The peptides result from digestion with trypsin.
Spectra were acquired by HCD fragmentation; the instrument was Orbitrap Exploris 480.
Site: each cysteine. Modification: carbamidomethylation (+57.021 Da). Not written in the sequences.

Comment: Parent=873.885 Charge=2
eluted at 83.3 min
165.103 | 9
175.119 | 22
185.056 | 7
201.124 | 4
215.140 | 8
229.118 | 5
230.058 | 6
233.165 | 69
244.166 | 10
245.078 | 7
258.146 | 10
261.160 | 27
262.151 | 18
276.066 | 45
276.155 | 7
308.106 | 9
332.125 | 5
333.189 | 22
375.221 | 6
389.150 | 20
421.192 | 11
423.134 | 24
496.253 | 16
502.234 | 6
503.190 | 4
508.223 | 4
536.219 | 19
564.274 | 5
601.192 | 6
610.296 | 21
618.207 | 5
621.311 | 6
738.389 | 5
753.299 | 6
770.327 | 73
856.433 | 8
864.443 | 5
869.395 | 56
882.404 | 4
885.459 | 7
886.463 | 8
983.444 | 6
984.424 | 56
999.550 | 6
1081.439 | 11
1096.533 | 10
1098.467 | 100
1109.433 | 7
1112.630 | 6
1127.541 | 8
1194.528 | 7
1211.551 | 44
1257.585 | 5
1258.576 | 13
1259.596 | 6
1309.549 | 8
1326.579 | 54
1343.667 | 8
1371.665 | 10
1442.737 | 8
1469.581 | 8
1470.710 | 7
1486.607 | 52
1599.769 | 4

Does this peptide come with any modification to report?
None.

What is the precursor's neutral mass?
The neutral mass is 1745.755 Da, from (m/z − 1.00728) × 2.

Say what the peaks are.
175.12 → y1 +R
262.15 → y2 +S
333.19 → y3 +A
496.25 → y4 +Y
610.30 → y5 +N
770.33 → y6 +C
869.40 → y7 +V
984.42 → y8 +D
1098.47 → y9 +N
1211.55 → y10 +L
1326.58 → y11 +D
1486.61 → y12 +C
261.16 → b2 +LF
421.19 → b3 +C
536.22 → b4 +D
753.30 → y6-17
1081.44 → y9-17
1194.53 → y10-17
1309.55 → y11-17
1469.58 → y12-17
233.17 → a2
508.22 → a4
201.12 → int DL-28
229.12 → int DL
276.07 → int CD
308.11 → int FC
389.15 → int CDL
423.13 → int FCD
503.19 → int CDLN

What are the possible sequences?
LFCDLNDVCNYASR
Confidence in the match: secure

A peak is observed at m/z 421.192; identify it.
You are looking at b3 at m/z 421.192, which corresponds to the first 3 residues (LFC), charge 1+.

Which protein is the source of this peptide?
Collagen IV NC1 domain-containing protein (692625, A0A8R2M9X2), residues 1647 to 1660 (other genes whose proteins hold it: 2).

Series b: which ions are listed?
b2, b3 and b4.